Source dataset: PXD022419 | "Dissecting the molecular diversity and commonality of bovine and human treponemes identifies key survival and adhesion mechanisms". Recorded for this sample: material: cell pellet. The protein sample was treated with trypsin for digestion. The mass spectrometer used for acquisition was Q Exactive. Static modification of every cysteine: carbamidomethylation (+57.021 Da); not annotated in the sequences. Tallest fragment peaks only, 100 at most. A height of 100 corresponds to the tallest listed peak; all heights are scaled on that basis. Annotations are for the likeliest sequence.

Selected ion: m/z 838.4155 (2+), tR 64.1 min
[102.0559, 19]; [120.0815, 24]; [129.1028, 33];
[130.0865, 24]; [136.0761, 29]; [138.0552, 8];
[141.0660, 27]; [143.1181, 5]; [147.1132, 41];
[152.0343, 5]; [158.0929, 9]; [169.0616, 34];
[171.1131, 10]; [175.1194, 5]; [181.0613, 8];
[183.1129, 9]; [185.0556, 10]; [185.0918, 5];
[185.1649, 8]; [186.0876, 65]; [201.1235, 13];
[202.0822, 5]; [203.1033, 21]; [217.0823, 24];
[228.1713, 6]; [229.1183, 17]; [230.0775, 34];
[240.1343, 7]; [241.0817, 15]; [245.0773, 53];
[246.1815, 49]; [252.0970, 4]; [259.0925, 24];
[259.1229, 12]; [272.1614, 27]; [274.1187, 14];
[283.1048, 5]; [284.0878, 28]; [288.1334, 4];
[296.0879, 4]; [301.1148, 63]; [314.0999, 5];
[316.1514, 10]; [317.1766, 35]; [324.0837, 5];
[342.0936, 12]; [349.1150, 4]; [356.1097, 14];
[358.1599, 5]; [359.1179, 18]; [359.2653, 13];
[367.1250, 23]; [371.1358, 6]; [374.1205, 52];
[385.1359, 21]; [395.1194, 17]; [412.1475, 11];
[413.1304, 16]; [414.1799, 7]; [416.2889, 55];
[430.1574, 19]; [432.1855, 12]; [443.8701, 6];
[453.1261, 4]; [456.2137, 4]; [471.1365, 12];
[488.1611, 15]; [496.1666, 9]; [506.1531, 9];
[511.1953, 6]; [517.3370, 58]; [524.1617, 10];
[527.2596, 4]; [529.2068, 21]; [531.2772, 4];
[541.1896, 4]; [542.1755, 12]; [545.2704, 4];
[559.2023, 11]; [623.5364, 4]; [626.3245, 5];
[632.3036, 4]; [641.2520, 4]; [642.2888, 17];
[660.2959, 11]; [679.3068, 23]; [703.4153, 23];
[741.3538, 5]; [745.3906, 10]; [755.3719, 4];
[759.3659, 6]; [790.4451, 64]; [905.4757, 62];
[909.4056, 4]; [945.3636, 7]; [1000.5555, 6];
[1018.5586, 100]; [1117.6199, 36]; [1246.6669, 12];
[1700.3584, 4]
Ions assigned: 147.1132 (y1+), 246.1815 (y2+), 359.2653 (y3+), 416.2889 (y4+), 517.3370 (y5+), 703.4153 (y6+), 790.4451 (y7+), 905.4757 (y8+), 1018.5586 (y9+), 1117.6199 (y10+), 1246.6669 (y11+), 186.0876 (b2+), 301.1148 (b3+), 430.1574 (b4+), 559.2023 (b5+), 129.1028 (y1-H2O+), 130.0865 (y1-NH3+), 228.1713 (y2-H2O+), 1000.5555 (y9-H2O+), 169.0616 (b2-NH3+), 283.1048 (b3-H2O+), 284.0878 (b3-NH3+), 412.1475 (b4-H2O+), 413.1304 (b4-NH3+), 541.1896 (b5-H2O+), 542.1755 (b5-NH3+), 158.0929 (a2+), 143.1181 (int GI-CO), 171.1131 (int GI), 201.1235 (int EV-CO), 202.0822 (int ND-CO), 217.0823 (int DE-CO), 229.1183 (int EV), 230.0775 (int ND), 241.0817 (int EE-H2O), 245.0773 (int DE), 259.0925 (int EE), 272.1614 (int TGI), 274.1187 (int SW), 288.1334 (int WT), 316.1514 (int LDS), 356.1097 (int DEE-H2O), 358.1599 (int EEV), 359.1179 (int NDE), 374.1205 (int DEE), 432.1855 (int SWTG), 488.1611 (int NDEE), 102.0559 (imm(E))
Likeliest peptide: ANDEEVLDSWTGIVK [almost certain]
Modifications: none | Elemental formula: C73H114N18O27 | Precursor error: +3.8 ppm | Matched intensity: 71% | From protein: FTR1 family protein (HMPREF9195_02241, A0AA87NKS6) | Precursor neutral mass: 1674.816 Da